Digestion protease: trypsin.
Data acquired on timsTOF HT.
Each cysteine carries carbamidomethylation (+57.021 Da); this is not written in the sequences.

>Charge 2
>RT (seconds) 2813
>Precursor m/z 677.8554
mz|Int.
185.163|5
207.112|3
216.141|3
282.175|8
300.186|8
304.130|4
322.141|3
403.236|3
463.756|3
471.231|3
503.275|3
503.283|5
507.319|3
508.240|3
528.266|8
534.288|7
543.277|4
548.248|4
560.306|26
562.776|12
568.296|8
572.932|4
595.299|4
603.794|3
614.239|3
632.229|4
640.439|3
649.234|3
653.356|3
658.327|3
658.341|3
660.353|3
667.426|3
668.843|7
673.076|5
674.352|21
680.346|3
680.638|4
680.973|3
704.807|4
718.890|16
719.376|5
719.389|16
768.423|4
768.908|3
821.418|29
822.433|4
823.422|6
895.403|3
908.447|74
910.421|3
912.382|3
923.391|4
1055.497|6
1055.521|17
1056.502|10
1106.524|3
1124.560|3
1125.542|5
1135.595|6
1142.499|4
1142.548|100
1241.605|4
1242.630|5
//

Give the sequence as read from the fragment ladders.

The precursor at m/z 677.8554, charge 2+, has a neutral mass of 1353.696 Da.

y series from the C-terminal end, starting value H2O + H+ (19.018):
y ion 503.283: +484.265 = residues not identified by this step
y ion 560.306: +57.023 = G
y ion 674.352: +114.046 = N
y ion 821.418: +147.066 = F
y ion 908.447: +87.029 = S
y ion 1055.521: +147.074 = F
y ion 1142.548: +87.027 = S
y ion 1241.605: +99.057 = V
Spacing between the final y ion and MH+: 113.10 = L/I

b ladder (N-terminus first), start = proton (1.007):
b ion 300.186: +299.179 = a gap consistent with L/I + W
b ion 534.288: +234.102 = a gap consistent with A + Y, or F + S, or H + P

The steps fix LVSFSFNG[gap 484.265], where a mass stands for residues that they leave open. Any L could be I.

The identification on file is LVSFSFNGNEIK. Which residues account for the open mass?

Gap 484.265 -> NEIK (484.265)
The whole peptide comes to 1353.693 Da, against 1353.696 measured.

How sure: 0.99
Assignments: {"y10": 1142.55, "y8": 908.45, "y7": 821.42, "y5": 560.31, "y6": 674.35, "y9": 1055.52, "y10-H2O^2+": 562.78, "y9^2+": 528.27, "b3": 300.19, "b5": 534.29, "precursor-H2O^2+": 668.84, "y10-NH3": 1125.54, "y4": 503.28, "a2": 185.16, "y5-NH3": 543.28, "internal-SFS-H2O": 304.13, "y11": 1241.61, "internal-SFS": 322.14, "y10-H2O": 1124.56}